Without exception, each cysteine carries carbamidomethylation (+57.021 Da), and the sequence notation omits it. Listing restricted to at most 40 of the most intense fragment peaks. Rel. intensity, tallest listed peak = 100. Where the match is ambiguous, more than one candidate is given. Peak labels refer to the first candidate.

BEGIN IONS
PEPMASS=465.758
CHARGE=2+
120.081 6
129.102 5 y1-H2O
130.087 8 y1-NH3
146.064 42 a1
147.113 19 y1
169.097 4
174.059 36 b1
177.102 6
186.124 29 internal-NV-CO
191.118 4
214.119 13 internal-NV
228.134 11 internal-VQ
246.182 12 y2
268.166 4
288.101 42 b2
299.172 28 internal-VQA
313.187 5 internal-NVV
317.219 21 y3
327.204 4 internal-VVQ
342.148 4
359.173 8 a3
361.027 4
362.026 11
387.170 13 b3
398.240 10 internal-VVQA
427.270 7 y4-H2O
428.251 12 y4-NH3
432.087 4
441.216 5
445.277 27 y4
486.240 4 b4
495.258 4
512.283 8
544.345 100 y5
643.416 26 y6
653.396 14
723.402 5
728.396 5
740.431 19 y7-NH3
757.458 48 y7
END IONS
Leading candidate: (ac)-MNVVQAVK
P(correct): 99%
Alternatives: none close
Modified residues: acetylation on the N-terminus
Chemical formula: C40H71N11O12S
Calculated mass: 929.5004 Da
Bond coverage: 7 of 7
Protein: Vacuolar protein sorting-associated protein 45 (LOC113495991, A0A7E5VR75)
Taxon: Trichoplusia ni
Precursor neutral mass: 929.501 Da
Order taken from the database: none

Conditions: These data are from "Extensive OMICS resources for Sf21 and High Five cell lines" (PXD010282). The study's record names Spodoptera frugiperda and Trichoplusia ni. Sample details: strain: High Five; material: cells; extract: tryptic peptides, high pH reversed-phase prefractionated; method: MaxQuant Andromeda peak list, HCD FTMS. Peptides were produced with trypsin as the protease. Processing: isotope clusters collapsed and converted to charge 1; other peaks left as measured.